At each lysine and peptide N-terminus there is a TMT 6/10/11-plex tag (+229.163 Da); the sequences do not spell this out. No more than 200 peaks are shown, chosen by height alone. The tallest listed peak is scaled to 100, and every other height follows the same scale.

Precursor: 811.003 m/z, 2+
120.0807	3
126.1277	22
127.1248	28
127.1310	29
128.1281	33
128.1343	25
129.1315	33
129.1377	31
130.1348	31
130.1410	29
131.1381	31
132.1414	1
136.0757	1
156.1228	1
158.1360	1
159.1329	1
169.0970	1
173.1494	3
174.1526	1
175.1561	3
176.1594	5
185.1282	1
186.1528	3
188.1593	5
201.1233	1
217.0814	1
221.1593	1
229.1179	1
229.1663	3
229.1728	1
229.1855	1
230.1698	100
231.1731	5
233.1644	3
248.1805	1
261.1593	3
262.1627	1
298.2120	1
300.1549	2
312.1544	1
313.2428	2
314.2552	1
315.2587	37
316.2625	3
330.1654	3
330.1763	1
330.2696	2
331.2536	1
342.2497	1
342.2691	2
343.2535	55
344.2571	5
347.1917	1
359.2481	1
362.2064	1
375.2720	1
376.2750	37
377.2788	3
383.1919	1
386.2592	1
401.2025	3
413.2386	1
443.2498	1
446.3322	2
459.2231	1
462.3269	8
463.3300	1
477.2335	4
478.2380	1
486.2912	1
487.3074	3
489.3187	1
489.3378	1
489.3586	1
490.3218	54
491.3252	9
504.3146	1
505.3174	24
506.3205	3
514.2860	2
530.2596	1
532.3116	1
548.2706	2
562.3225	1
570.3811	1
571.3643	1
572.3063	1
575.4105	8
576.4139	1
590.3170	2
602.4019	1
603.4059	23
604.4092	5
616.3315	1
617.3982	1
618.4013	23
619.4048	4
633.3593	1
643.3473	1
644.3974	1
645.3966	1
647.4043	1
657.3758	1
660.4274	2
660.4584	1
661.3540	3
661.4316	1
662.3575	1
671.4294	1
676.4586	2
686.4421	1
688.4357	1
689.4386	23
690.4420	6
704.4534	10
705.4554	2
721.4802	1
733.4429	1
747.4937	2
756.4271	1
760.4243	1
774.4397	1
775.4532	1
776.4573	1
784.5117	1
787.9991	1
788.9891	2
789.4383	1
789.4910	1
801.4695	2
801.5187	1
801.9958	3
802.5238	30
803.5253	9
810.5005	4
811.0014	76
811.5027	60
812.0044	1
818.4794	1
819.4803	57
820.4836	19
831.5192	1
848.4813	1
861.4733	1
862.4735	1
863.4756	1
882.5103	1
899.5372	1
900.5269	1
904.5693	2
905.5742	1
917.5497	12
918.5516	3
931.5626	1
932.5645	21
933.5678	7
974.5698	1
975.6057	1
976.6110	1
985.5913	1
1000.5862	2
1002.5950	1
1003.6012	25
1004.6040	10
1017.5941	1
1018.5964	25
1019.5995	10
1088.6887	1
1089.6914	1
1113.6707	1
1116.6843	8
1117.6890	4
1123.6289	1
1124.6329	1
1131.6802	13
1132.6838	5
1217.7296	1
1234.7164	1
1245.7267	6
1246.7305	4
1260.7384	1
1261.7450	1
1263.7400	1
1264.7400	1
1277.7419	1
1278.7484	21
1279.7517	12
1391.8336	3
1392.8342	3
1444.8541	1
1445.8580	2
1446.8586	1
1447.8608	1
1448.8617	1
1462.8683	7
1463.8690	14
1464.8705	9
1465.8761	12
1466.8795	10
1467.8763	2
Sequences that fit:
#1 IFITDLALEK	99%
Chemical formula: C71[13C]8H131N13[15N]2O20
Theoretical neutral mass: 1619.9904 Da
Cleavages seen: 9 of 9
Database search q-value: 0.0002
Taxon: Drosophila melanogaster
Measured neutral mass: 1619.991 Da
Order not fixed by the main ion series: none
What each peak is:
- imm F, 120.08
- reporter ion, 126.13
- reporter ion, 127.12
- reporter ion, 127.13
- reporter ion, 128.13
- reporter ion, 128.13
- reporter ion, 129.13
- reporter ion, 129.14
- reporter ion, 130.13
- reporter ion, 130.14
- reporter ion, 131.14
- reporter ion isotope, 132.14
- int LA, 185.13
- int DL-CO, 201.12
- int TD, 217.08
- int DL, 229.12
- tag ion, 230.17
- tag ion isotope, 231.17
- int FI-CO, 233.16
- int FI, 261.16
- int FI isotope, 262.16
- int LAL, 298.21
- int DLA, 300.15
- int ITD-H2O, 312.15
- a1, 315.26
- a1 isotope, 316.26
- int ITD, 330.17
- b1, 343.25
- b1 isotope, 344.26
- y1-NH3, 359.25
- int FIT, 362.21
- y1, 376.28
- y1 isotope, 377.28
- int TDLA, 401.20
- int DLAL, 413.24
- int ITDL, 443.25
- a2, 462.33
- a2 isotope, 463.33
- int FITD, 477.23
- int FITD isotope, 478.24
- y2-H2O, 487.31
- b2, 490.32
- b2 isotope, 491.33
- y2, 505.32
- y2 isotope, 506.32
- a3, 575.41
- a3 isotope, 576.41
- b3, 603.41
- b3 isotope, 604.41
- y3, 618.40
- y3 isotope, 619.40
- y4-H2O, 671.43
- a4, 676.46
- b4-H2O, 686.44
- y4, 689.44
- y4 isotope, 690.44
- b4, 704.45
- b4 isotope, 705.46
- y5-H2O, 784.51
- b5-H2O, 801.47
- parent-H2O 2+, 802.00
- y5, 802.52
- y5 isotope, 803.53
- parent 2+, 811.00
- parent 2+ isotope, 811.50
- parent 2+ 2nd isotope, 812.00
- b5, 819.48
- b5 isotope, 820.48
- y6-H2O, 899.54
- y6-NH3, 900.53
- a6, 904.57
- a6 isotope, 905.57
- y6, 917.55
- y6 isotope, 918.55
- b6, 932.56
- b6 isotope, 933.57
- a7, 975.61
- a7 isotope, 976.61
- b7-H2O, 985.59
- y7-H2O, 1000.59
- b7, 1003.60
- b7 isotope, 1004.60
- y7, 1018.60
- y7 isotope, 1019.60
- a8, 1088.69
- a8 isotope, 1089.69
- y8-H2O, 1113.67
- b8, 1116.68
- b8 isotope, 1117.69
- y8, 1131.68
- y8 isotope, 1132.68
- a9, 1217.73
- b9, 1245.73
- b9 isotope, 1246.73
- y9-H2O, 1260.74
- y9-H2O isotope, 1261.75
- y9, 1278.75
- y9 isotope, 1279.75

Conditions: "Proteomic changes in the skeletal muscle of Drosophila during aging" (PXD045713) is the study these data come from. The sample derives from Drosophila melanogaster. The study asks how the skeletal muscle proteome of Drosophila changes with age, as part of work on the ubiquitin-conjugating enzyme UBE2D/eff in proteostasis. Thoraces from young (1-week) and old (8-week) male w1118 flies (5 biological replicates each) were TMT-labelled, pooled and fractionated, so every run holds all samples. Experimental condition: run type: fraction series; strain: w1118; material: thorax (skeletal muscle), male; mixed conditions: age 1 week and 8 weeks; fraction: 10. Proteins were cut into peptides with trypsin. Instrument: Orbitrap Fusion (fragmentation by HCD).